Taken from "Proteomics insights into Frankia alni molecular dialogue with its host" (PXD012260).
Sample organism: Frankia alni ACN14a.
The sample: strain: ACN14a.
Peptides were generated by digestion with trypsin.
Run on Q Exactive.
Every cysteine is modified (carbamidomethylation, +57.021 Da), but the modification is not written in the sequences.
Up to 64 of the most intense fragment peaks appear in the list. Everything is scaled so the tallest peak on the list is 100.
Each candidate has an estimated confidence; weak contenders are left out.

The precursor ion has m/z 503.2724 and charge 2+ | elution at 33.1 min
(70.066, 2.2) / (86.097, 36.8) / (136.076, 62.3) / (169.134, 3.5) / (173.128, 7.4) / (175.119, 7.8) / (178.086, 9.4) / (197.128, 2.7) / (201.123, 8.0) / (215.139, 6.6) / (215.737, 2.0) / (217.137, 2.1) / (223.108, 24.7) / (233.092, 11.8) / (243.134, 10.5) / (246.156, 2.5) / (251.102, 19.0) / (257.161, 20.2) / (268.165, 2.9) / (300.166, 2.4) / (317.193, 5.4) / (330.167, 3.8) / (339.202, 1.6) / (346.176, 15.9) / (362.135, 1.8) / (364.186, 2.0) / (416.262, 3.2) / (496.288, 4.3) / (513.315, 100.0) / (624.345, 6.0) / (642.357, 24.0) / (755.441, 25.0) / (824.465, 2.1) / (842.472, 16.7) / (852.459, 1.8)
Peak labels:
* 70.066 = imm(P)
* 86.097 = imm(L/I)
* 136.076 = imm(Y)
* 169.134 = int. PV-28
* 173.128 = int. SL-28
* 175.119 = y1
* 197.128 = int. PV
* 201.123 = int. SL
* 215.139 = int. LE-28
* 223.108 = a2
* 233.092 = b2-18
* 243.134 = int. LE
* 246.156 = y2
* 251.102 = b2
* 257.161 = y5^2
* 268.165 = int. PVA
* 300.166 = y3-17
* 317.193 = y3
* 330.167 = int. SLE
* 339.202 = int. PVAA
* 346.176 = b3-18
* 364.186 = b3
* 416.262 = y4
* 496.288 = y5-17
* 513.315 = y5
* 624.345 = y6-18
* 642.357 = y6
* 755.441 = y7
* 824.465 = y8-18
* 842.472 = y8
Best candidate: YSLEPVAAR
Chance of being right: 99%
Modifications: none
Elemental formula: C45H72N12O14
Calculated mass: 1004.5291 Da
Matched intensity: 96%
Residues whose order the peaks leave open: none